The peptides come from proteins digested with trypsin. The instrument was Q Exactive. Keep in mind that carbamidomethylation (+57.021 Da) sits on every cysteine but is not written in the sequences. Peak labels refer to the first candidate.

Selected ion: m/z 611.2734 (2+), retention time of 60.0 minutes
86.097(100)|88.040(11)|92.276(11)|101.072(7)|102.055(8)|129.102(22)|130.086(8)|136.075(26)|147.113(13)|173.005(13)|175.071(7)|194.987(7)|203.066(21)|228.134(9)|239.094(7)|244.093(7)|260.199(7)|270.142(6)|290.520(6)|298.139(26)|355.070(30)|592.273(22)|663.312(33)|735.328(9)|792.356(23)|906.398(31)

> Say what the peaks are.
147.113: y1
260.199: y2
592.273: y5
663.312: y6
792.356: y7
906.398: y8
203.066: b2
129.102: y1-H2O
130.086: y1-NH3
298.139: b3-H2O
88.040: a1
175.071: a2
228.134: int. LN
244.093: int. NE
86.097: imm(L/I)
102.055: imm(E)

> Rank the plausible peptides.
1) DSLNEAGCDIK (confidence 99%)

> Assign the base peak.
For m/z 86.097, the assignment is imm(L/I): the immonium ion of leucine or isoleucine.